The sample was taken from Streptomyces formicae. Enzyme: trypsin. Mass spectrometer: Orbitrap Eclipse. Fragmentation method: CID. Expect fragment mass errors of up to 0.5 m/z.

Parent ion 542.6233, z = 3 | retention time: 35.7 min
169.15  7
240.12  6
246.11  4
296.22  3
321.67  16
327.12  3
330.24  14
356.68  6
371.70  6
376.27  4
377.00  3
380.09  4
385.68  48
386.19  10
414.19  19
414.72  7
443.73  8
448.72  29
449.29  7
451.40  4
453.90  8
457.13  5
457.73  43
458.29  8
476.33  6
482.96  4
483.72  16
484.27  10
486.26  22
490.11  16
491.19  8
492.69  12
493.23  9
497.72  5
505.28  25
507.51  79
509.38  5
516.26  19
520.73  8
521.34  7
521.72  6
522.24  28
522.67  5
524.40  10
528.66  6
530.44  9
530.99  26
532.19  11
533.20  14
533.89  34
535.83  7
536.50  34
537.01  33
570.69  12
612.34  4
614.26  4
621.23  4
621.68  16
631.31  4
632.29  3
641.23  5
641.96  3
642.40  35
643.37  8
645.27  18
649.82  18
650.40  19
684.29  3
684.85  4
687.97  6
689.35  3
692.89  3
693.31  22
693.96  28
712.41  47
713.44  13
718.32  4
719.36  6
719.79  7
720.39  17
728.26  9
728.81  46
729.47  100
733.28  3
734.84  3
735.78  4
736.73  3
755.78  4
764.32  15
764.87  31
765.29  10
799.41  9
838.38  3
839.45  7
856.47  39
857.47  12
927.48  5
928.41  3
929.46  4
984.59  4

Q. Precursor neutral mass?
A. From (m/z − 1.00728) × 3 we get 1624.848 Da.

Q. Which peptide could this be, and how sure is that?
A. [TMTpro]-AEHQGSPEPLTR (99%)

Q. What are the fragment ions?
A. y4 486.26, y6 712.41, y6++ 356.68, y7 799.41, y8 856.47, y9 984.59, y9++ 492.69, b1 376.27, b2 505.28, b3 642.40, b3++ 321.67, b4++ 385.68, b5++ 414.19, b6++ 457.73, b8++ 570.69, y9-H2O++ 483.72, b6-H2O++ 448.72, p-H2O+++ 537.01, b3 isotope 643.37, y6 isotope 713.44, y8 isotope 857.47

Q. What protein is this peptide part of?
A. Transcriptional regulator, MarR family (KY5_7058c, A0A291QKN8), residues 3 to 14.

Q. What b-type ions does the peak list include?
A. b1, b2, b3, b4, b5, b6 and b8.

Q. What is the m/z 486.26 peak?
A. The peak at m/z 486.26 is assigned to y4, which represents the last 4 residues (PLTR), charge 1+.

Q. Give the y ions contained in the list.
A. y4, y6, y7, y8 and y9.